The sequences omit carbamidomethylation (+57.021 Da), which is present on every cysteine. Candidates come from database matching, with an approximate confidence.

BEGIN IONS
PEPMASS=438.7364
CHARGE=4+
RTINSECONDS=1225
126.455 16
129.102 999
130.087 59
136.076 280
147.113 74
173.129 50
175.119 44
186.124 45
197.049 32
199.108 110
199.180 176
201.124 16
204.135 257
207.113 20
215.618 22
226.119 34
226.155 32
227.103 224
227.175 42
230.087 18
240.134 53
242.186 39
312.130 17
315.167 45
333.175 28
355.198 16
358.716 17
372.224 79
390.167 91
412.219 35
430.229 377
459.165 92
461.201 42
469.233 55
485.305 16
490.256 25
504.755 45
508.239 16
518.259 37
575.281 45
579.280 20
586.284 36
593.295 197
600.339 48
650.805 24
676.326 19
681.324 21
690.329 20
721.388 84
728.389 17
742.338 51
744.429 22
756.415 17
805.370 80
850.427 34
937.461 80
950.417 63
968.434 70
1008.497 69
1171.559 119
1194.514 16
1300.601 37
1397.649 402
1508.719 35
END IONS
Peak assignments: [(129.102, "y1-H2O"), (130.087, "y1-NH3"), (136.076, "Y immonium"), (147.113, "y1"), (186.124, "y2-H2O"), (199.108, "internal PE-CO"), (199.180, "a2"), (204.135, "y2"), (215.618, "y4(2+)"), (226.155, "internal KP"), (227.103, "internal PE"), (227.175, "b2"), (242.186, "internal IK"), (315.167, "y3-H2O"), (333.175, "y3"), (355.198, "internal KPE"), (390.167, "internal PEY"), (412.219, "y4-H2O"), (430.229, "y4"), (461.201, "internal PEYA"), (469.233, "y8(2+)"), (504.755, "y9(2+)"), (508.239, "internal SEKY"), (518.259, "internal KPEY"), (575.281, "y5-H2O"), (586.284, "y10(2+)"), (593.295, "y5"), (650.805, "y11(2+)"), (690.329, "y12-H2O(2+)"), (721.388, "y6"), (744.429, "b6"), (850.427, "y7"), (937.461, "y8"), (1008.497, "y9"), (1171.559, "y10"), (1300.601, "y11"), (1397.649, "y12"), (1508.719, "y13-NH3")]
Rank 1: LIKPEYASEKYPEGK
Confidence in the match: almost certain
Could also be: none found
Molecular formula: C81H126N18O25
Monoisotopic mass: 1750.9142 Da
Share of listed intensity explained: 82%
Cleavages seen: 13 of 14
Taxon: Sordaria macrospora
Specificity: one end was not made by the enzyme
Order not fixed by the main ion series: none

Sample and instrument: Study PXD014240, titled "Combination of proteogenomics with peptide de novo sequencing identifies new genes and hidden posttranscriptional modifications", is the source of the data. The biological source of the sample is Sordaria macrospora. The sample: strain: R19027 (wild type); genotype: wild type; genome: PRJNA391581; material: mycelium; time: 7 days; medium: BMM liquid medium; method: trypsin digestion, pH 8. Digestion protease: trypsin.